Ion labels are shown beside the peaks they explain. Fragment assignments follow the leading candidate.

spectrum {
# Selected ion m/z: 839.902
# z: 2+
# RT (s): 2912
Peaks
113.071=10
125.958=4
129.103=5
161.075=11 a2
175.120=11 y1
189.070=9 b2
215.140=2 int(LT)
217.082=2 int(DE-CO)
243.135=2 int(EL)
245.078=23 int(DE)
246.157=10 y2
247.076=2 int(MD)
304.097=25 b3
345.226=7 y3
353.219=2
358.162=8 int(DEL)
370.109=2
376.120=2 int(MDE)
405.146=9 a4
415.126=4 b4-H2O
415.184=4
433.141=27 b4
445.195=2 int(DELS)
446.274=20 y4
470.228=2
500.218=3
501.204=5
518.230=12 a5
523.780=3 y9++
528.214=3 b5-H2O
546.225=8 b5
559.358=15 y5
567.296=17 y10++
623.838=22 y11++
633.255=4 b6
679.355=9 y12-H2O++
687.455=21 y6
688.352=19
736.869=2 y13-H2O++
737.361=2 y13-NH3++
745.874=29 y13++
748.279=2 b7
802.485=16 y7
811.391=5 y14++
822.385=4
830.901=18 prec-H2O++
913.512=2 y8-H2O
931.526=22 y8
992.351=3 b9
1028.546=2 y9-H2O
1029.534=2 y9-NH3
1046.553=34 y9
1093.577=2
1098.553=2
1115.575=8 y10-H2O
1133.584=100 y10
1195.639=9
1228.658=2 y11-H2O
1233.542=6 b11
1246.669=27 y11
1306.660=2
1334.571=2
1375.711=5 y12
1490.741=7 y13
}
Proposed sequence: GMDELSDEDKLTVAR
How sure: high
Runners-up: none close
Formula: C68H115N19O28S
Monoisotopic mass: 1677.7880 Da
Explained intensity: 88%
Backbone bonds with an ion: 14 of 14
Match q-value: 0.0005
Protein match: ATP synthase subunit beta (atpD, Q72E04)
Protein positions: 386-400
Observed mass: 1677.789 Da
Residues the ladder does not order: none

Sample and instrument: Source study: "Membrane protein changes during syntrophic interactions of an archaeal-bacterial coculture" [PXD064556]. Organisms in this study: Nitratidesulfovibrio vulgaris str. Hildenborough and Methanococcus maripaludis S2. Sample details: material: whole cells; medium: CCMA medium, anaerobic, 37 °C; time: stationary phase. Protease: trypsin. Instrument = Orbitrap Exploris 480; fragmentation = HCD.